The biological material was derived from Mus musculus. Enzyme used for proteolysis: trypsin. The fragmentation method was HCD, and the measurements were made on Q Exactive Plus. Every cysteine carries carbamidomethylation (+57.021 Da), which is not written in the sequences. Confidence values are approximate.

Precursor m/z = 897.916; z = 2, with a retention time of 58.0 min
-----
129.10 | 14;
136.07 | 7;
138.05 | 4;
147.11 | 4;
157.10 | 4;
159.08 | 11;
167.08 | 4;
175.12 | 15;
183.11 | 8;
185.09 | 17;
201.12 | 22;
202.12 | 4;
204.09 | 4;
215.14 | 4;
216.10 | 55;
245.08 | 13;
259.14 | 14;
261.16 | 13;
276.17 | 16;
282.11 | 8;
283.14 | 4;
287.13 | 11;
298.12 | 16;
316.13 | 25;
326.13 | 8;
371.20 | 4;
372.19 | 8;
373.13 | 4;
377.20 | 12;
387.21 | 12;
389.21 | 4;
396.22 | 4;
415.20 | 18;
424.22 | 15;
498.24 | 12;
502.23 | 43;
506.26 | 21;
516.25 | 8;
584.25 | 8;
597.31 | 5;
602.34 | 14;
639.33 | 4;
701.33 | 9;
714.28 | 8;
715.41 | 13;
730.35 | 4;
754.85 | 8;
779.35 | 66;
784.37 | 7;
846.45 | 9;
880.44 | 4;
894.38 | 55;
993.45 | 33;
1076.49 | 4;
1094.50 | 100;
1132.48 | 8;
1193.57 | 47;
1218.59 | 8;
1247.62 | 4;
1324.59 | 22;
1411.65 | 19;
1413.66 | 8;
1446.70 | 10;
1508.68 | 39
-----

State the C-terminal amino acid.
Arginine, written R.

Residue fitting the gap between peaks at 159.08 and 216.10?
It works out to 57.02, which fits glycine (G) (residue mass 57.02).

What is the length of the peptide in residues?
The peptide is 18 residues long.

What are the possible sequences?
TGGAPSMVTVDGTDTETR
Match confidence: 99%

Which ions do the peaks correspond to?
internal-PS-CO 157.10, b2 159.08, internal-PS-H2O 167.08, y1 175.12, internal-VT-H2O 183.11, internal-PS 185.09, internal-VT 201.12, b3 216.10, y2-NH3 259.14, y2 276.17, internal-GGAP 283.14, b4 287.13, internal-PSM-H2O 298.12, internal-PSM 316.13, internal-PSMV 415.20, y4 506.26, internal-PSMVT 516.25, b7-H2O 584.25, b8 701.33, y14++ 754.85, y7 779.35, b9-H2O 784.37, y8 894.38, y9 993.45, y10-H2O 1076.49, y10 1094.50, y11 1193.57, y12 1324.59, y13 1411.65, y14 1508.68

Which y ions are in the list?
y1, y2, y4, y7, y8, y9, y10, y11, y12, y13 and y14.

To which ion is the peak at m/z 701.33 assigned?
The peak at m/z 701.33 is b8: the first 8 residues (TGGAPSMV), charge 1+.

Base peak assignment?
m/z 1094.50 represents y10, namely the last 10 residues (TVDGTDTETR), charge 1+.

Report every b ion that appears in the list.
b2, b3, b4 and b8.